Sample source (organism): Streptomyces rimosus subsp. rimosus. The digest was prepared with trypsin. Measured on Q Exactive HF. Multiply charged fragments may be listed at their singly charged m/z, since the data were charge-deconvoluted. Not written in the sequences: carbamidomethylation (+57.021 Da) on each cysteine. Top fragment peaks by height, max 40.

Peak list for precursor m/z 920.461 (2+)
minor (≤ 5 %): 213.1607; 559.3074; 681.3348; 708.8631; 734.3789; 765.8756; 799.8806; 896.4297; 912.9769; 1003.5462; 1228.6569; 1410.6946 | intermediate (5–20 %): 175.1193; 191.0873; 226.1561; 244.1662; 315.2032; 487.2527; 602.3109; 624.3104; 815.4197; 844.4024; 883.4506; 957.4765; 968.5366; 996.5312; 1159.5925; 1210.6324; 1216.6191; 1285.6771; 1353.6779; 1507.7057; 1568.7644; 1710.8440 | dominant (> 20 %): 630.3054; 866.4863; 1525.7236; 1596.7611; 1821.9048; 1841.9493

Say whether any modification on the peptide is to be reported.
No, there is none to report.

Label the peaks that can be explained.
244.1662 → y2 +PK
315.2032 → y3 +A
487.2527 → y5 +GD
624.3104 → y6 +H
681.3348 → y7 +G
844.4024 → y8 +Y
957.4765 → y9 +I
1210.6324 → y12 +PGV
630.3054 → b5
883.4506 → b8 +PGV
996.5312 → b9 +I
1159.5925 → b10 +Y
1216.6191 → b11 +G
1353.6779 → b12 +H
1410.6946 → b13 +G
1525.7236 → b14 +D
1596.7611 → b15 +A
226.1561 → y2-H2O
1507.7057 → b14-H2O
602.3109 → a5
968.5366 → a9
1568.7644 → a15
213.1607 → internal VI

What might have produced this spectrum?
#1 RENMVPGVIYGHGDAPK, probability 99%

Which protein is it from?
Large ribosomal subunit protein bL25 (rplY, A0ABY3Z4S0), residues 24 to 40.

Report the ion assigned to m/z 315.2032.
The peak at m/z 315.2032 belongs to y3, i.e. the last 3 residues (APK), charge 1+.